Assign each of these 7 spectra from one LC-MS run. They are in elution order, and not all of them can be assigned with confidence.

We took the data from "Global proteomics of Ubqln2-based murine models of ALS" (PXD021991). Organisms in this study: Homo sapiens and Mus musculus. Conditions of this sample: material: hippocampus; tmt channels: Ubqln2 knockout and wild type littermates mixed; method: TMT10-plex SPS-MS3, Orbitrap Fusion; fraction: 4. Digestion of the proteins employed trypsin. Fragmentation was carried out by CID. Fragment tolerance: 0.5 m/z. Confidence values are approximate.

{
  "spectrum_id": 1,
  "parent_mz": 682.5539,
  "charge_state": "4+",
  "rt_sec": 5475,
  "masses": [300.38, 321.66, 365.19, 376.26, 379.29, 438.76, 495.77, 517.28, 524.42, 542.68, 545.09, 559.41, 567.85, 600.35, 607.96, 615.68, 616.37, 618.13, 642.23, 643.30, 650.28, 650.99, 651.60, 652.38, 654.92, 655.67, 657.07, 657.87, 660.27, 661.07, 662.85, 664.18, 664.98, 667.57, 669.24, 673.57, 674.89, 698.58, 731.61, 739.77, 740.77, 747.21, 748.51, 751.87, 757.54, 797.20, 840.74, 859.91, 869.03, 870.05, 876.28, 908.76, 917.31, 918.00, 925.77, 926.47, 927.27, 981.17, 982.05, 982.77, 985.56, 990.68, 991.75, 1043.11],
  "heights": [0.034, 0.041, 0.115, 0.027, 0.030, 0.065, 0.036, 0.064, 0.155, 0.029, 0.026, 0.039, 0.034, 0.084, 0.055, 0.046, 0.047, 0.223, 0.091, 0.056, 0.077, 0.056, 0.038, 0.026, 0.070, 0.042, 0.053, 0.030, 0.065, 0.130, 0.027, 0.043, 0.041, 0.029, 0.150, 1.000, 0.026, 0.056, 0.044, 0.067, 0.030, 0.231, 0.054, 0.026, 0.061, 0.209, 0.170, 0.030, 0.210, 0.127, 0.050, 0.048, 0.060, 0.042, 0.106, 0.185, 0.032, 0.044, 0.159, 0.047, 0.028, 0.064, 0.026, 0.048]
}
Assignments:
- 517.28: b(3)+
- 524.42: b(8)++
- 600.35: b(4)-H2O+
- 618.13: b(4)+
- 642.23: y(5)+
- 669.24: b(11)++
- 747.21: b(5)+
- 797.20: y(13)++
- 840.74: y(14)++
- 869.03: y(15)++
- 925.77: y(16)++
Call: [TMT6plex]-ASETEENGSDSFMHSMDPQLER isolated at M+1 - secure, 99%

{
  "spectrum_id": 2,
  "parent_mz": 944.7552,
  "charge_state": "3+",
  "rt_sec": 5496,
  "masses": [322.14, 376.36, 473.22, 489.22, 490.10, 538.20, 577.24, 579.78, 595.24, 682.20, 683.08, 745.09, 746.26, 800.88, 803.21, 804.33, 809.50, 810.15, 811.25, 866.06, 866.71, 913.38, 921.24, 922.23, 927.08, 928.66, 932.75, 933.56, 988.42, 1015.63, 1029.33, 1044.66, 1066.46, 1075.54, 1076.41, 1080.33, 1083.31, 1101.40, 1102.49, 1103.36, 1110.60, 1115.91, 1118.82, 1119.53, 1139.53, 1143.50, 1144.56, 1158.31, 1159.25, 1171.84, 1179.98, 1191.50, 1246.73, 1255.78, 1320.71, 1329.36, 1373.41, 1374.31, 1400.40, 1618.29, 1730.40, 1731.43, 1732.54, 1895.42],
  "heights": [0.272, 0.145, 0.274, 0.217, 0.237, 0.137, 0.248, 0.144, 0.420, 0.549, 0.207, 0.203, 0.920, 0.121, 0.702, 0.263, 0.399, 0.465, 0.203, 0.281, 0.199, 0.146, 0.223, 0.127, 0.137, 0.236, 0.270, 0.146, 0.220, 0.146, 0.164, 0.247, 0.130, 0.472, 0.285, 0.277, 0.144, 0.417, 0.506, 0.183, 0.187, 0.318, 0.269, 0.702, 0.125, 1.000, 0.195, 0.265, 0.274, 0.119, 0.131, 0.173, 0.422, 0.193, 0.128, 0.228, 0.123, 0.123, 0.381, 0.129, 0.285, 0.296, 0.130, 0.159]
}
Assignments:
- 322.14: y(2)+
- 490.10: b(2)+
- 538.20: y(4)+
- 577.24: b(3)+
- 579.78: b(8)++
- 595.24: y(5)+
- 682.20: y(6)+
- 683.08: y(6)+ iso1
- 745.09: b(11)++
- 803.21: b(5)+
- 804.33: b(5)+ iso1
- 809.50: b(12)++
- 810.15: y(7)+
- 811.25: y(7)+ iso1
- 866.06: b(13)++
- 921.24: y(8)-NH3+
- 922.23: y(8)-NH3+ iso1
- 1029.33: b(7)+
- 1066.46: b(16)-H2O++
- 1075.54: b(16)++
- 1083.31: y(9)-H2O+
- 1101.40: y(9)+
- 1118.82: b(17)++ or y(19)-H2O++
- 1158.31: b(8)+
- 1171.84: y(20)++
- 1191.50: b(19)++
- 1246.73: b(20)-H2O++
- 1255.78: b(20)++
- 1329.36: b(21)++
- 1373.41: b(10)+
- 1374.31: b(10)+ iso1
Call: [TMT6plex]-MESPEPEESQDEIYQQSGSEFR isolated at M+1 - favoured, 65% / [TMT6plex]-MESPEPEESQDEIYQQ[Deamidated]SGSEFR - outside chance, 15% / [TMT6plex]-MESPEPEESQDEIYQ[Deamidated]QSGSEFR - outside chance, 10%

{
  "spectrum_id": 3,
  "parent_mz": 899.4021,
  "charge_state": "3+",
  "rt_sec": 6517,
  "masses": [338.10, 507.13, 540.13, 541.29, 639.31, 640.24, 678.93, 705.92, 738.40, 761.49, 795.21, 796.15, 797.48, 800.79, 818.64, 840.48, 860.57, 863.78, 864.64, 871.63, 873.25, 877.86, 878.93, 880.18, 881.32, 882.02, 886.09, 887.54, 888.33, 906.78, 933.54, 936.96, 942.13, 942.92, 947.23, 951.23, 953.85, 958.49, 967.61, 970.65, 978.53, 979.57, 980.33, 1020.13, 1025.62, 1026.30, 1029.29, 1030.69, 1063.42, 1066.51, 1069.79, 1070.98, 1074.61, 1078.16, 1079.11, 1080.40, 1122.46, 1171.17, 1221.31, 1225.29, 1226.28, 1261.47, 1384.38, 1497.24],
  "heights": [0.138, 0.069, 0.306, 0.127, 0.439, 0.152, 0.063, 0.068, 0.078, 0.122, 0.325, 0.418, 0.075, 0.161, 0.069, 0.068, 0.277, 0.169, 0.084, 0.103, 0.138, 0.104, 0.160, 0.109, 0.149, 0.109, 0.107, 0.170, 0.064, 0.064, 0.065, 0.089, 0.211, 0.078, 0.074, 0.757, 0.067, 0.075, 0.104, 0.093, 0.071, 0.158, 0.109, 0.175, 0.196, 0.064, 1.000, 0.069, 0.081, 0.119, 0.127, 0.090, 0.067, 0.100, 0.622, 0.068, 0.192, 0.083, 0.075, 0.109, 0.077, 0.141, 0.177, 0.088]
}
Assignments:
- 338.10: y(2)+
- 540.13: y(4)+
- 541.29: y(4)+ iso1
- 639.31: y(5)+
- 640.24: y(5)+ iso1
- 738.40: y(6)+
- 761.49: b(5)+
- 795.21: y(7)+
- 860.57: b(6)+
- 863.78: b(13)-H2O++
- 873.25: b(13)++
- 933.54: y(9)-H2O+
- 947.23: b(7)+
- 951.23: y(9)+ or b(15)++
- 979.57: b(16)++
- 1020.13: b(17)-H2O++
- 1029.29: b(17)++
- 1066.51: y(10)+
- 1122.46: b(19)++
- 1261.47: b(21)++
Call: [TMT6plex]-ISDSEVSDYDC[Carbamidomethyl]EDGVGVVSDYR isolated at M+1 - probable, 90% / [TMT6plex]-ISDSEVSDYDC[Carbamidomethyl]DDGIGVVSDYR isolated at M+1 - outside chance, 5%

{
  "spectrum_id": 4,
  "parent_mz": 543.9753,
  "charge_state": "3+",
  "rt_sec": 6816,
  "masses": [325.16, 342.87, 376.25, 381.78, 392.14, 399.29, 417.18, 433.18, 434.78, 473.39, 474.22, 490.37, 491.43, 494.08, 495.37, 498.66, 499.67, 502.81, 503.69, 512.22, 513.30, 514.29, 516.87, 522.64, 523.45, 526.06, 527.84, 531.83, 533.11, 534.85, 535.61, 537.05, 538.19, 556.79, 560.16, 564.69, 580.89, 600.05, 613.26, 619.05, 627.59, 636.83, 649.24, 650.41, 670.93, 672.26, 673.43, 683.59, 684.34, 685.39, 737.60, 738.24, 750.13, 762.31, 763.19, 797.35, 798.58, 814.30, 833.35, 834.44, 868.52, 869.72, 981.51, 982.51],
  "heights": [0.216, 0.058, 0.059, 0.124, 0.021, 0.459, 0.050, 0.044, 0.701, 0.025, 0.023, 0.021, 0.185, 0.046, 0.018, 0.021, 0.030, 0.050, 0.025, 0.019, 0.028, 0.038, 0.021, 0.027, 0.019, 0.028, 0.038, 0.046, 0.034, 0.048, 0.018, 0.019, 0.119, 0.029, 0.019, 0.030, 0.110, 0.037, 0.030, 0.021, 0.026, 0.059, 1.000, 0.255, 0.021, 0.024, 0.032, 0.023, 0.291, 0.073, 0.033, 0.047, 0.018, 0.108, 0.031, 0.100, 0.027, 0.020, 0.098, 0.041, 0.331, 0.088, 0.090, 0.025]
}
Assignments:
- 325.16: y(5)++
- 381.78: y(6)++
- 392.14: y(3)+
- 399.29: b(7)++
- 417.18: y(7)++
- 434.78: b(8)++
- 491.43: b(9)++
- 613.26: b(5)+
- 649.24: y(5)+
- 650.41: y(5)+ iso1
- 684.34: b(6)+
- 685.39: b(6)+ iso1
- 762.31: y(6)+
- 763.19: y(6)+ iso1
- 797.35: b(7)+
- 833.35: y(7)+
- 834.44: y(7)+ iso1
- 868.52: b(8)+
- 869.72: b(8)+ iso1
- 981.51: b(9)+
- 982.51: b(9)+ iso1
Call: [TMT6plex]-GVLGGALAIPC[Carbamidomethyl]HVH - secure, 99%

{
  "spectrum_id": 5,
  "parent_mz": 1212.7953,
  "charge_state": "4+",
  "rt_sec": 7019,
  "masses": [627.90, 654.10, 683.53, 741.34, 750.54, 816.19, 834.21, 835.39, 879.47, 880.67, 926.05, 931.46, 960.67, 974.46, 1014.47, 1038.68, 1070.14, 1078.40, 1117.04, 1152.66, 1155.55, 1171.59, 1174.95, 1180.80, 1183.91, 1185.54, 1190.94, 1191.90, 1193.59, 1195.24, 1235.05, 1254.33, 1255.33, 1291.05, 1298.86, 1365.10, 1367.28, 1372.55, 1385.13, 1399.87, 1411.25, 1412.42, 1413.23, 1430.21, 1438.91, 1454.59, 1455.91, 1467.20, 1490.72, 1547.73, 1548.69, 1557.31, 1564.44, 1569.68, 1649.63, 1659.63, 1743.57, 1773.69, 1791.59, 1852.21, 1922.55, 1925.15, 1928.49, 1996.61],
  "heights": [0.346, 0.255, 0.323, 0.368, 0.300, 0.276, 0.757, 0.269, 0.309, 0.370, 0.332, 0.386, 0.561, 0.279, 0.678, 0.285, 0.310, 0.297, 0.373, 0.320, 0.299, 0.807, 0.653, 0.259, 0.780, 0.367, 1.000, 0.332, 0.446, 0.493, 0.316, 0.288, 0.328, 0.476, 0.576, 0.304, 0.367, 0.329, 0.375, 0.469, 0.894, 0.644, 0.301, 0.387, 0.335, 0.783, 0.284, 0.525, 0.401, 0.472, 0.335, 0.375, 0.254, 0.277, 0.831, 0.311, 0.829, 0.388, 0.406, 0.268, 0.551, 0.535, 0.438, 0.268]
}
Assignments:
- 750.54: y(4)+
- 960.67: y(15)++
- 1190.94: y(19)++
- 1235.05: b(20)++
- 1254.33: b(8)+ or y(20)++
- 1372.55: b(22)++
- 1411.25: y(23)++
- 1454.59: y(24)++
- 1455.91: b(24)-H2O++
- 1547.73: y(26)++
- 1557.31: b(26)++
- 1743.57: b(29)++
- 1791.59: b(30)++
Call: [TMT6plex]-YQC[Carbamidomethyl]ESEN[Deamidated]LNEVASDASPESQNC[Carbamidomethyl]SVALQEDPSAEQTVC[Carbamidomethyl]DK[TMT6plex] - outside chance, 30% / [TMT6plex]-YQC[Carbamidomethyl]ESENLN[Deamidated]EVASDASPESQNC[Carbamidomethyl]SVALQEDPSAEQTVC[Carbamidomethyl]DK[TMT6plex] - outside chance, 10% / [TMT6plex]-YQ[Deamidated]C[Carbamidomethyl]ESENLNEVASDASPESQNC[Carbamidomethyl]SVALQEDPSAEQTVC[Carbamidomethyl]DK[TMT6plex] - outside chance, 5%

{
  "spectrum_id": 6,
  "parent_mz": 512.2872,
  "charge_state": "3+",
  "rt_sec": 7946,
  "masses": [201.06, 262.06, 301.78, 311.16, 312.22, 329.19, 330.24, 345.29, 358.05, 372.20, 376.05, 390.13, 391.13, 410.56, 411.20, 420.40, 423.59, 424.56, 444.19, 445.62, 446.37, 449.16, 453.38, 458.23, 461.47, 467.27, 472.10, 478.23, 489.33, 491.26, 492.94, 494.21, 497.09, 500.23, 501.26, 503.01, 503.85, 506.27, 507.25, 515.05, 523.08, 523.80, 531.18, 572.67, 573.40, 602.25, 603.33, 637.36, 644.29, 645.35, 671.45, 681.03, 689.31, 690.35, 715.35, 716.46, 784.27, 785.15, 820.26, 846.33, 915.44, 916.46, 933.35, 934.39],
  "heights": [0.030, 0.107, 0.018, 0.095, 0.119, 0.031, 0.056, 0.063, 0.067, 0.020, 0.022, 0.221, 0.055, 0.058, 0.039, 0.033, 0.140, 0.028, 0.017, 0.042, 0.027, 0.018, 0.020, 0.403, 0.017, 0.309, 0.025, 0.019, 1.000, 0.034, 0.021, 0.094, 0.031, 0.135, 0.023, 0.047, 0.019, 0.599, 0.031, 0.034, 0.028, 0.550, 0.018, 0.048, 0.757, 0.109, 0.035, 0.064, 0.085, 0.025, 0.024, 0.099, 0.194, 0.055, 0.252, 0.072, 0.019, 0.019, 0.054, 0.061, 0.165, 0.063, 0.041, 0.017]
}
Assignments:
- 262.06: y(2)+
- 329.19: b(1)+
- 345.29: y(6)++
- 390.13: y(3)+
- 391.13: y(3)+ iso1
- 410.56: y(7)++
- 423.59: b(6)++
- 458.23: b(7)-H2O++
- 467.27: b(7)++
- 489.33: y(4)+
- 494.21: y(9)-NH3++ or y(9)-H2O++
- 506.27: prec-H2O+++
- 523.80: b(8)++
- 531.18: b(3)+
- 573.40: b(9)++
- 602.25: y(5)+
- 603.33: y(5)+ iso1
- 637.36: b(10)++
- 644.29: b(4)+
- 645.35: b(4)+ iso1
- 681.03: b(11)++
- 689.31: y(6)+
- 690.35: y(6)+ iso1
- 715.35: b(5)+
- 716.46: b(5)+ iso1
- 820.26: y(7)+
- 846.33: b(6)+
- 915.44: b(7)-H2O+
- 916.46: b(7)-H2O+ iso1
- 933.35: b(7)+
- 934.39: b(7)+ iso1
Call: [TMT6plex]-VSDLAMSLVQSR - secure, 99%

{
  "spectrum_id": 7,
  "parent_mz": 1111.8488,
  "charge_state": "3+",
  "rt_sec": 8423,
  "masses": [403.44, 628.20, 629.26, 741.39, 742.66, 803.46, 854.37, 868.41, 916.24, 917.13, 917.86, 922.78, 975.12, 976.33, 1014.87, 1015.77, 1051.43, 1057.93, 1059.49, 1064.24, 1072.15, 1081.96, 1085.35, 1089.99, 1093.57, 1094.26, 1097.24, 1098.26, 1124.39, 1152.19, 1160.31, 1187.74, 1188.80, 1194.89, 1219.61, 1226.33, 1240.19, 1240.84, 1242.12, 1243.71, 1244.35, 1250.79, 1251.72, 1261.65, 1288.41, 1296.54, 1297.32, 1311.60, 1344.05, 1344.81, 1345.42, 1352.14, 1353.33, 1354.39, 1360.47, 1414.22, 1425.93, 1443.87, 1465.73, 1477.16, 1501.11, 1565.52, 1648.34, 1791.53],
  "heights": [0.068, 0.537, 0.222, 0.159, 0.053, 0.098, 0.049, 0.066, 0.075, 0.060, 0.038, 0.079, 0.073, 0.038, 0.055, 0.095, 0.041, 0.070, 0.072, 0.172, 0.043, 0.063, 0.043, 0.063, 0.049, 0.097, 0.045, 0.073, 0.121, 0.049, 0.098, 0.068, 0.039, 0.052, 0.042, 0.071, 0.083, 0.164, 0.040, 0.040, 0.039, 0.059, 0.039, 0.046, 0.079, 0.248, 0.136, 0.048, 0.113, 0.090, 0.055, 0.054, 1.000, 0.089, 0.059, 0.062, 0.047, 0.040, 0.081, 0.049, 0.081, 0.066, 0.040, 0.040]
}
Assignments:
- 628.20: y(6)+
- 629.26: y(6)+ iso1
- 741.39: y(7)+
- 854.37: y(8)+
- 1124.39: b(19)++
- 1160.31: b(20)++
- 1240.19: b(21)++
- 1243.71: b(9)+
- 1296.54: b(22)++
- 1344.05: b(23)-H2O++
- 1353.33: b(23)++
- 1465.73: b(26)++
Call: [TMT6plex]-SDELQQQQGEEDGAGMEDAAC[Carbamidomethyl]LLPGADLR isolated at M+1 - probable, 90%